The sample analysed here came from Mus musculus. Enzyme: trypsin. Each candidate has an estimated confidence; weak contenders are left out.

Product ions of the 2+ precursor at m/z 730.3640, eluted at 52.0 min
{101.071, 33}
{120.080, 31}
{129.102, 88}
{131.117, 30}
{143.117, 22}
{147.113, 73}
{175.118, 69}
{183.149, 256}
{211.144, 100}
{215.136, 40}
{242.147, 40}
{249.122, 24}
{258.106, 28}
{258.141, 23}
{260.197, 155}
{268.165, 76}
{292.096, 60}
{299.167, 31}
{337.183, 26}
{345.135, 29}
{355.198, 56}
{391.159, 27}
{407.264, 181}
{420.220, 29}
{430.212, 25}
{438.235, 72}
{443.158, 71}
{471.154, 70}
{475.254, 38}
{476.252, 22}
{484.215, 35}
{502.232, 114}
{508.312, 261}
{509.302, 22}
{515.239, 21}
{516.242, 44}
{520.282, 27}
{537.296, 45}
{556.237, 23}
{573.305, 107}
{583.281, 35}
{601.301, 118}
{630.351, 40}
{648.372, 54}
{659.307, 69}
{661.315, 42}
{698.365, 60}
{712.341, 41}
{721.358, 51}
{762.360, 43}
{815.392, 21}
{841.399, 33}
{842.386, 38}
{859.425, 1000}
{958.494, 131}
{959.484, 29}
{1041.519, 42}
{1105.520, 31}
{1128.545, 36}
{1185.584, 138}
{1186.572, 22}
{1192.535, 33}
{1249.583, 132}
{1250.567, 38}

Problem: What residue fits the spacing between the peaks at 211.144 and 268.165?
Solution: Gap 57.021: glycine (G), residue mass 57.021.

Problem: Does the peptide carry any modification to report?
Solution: Yes. On the peptide: oxidation on M5.

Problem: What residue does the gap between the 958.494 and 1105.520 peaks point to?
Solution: Spacing 147.026 -> methionine (M) with oxidation, residue mass 147.035.

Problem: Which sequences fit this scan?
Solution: PLGSM(+15.99)VPTGETQAR
Conf.: confident
Other contenders: none

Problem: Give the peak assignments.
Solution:
  175.118 y1
  859.425 y8
  430.212 y8 2+
  958.494 y9
  1105.520 y10
  1249.583 y12
  211.144 b2
  268.165 b3
  355.198 b4
  502.232 b5
  601.301 b6
  1185.584 y12-CH4SO
  337.183 b4-H2O
  438.235 b5-CH4SO
  183.149 a2
  573.305 a6
  698.365 prec-CH4SO 2+
  721.358 prec-H2O 2+
  292.096 GSM(+15.99) internal
  101.071 imm(Q)